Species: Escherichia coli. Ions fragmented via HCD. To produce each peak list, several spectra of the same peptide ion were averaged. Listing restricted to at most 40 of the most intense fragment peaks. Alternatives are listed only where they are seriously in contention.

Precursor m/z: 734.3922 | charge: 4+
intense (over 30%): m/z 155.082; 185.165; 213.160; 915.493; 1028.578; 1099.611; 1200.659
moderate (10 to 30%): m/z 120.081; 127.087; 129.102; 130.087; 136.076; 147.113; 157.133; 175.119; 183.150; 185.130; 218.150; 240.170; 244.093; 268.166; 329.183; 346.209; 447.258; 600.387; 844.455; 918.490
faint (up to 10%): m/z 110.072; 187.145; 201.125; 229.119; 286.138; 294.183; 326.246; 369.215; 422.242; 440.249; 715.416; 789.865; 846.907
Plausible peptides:
1. LVLADGLIDASAQKPEM(ox)IIDAATLTGAAK plus a sodium ion in place of a proton (+21.982 Da), site not determined | 85%
Protein: Peptidase B (pepB, P37095)
Protein positions: 282-310
Fragment ions:
129.102: y_1-18
130.087: y_1-17
147.113: y_1
185.165: a_2
201.125: y_2-17
213.160: b_2
218.150: y_2
244.093: internal ADG
286.138: internal DGL
326.246: b_3
329.183: y_4-17
346.209: y_4
447.258: y_5
918.490: y_10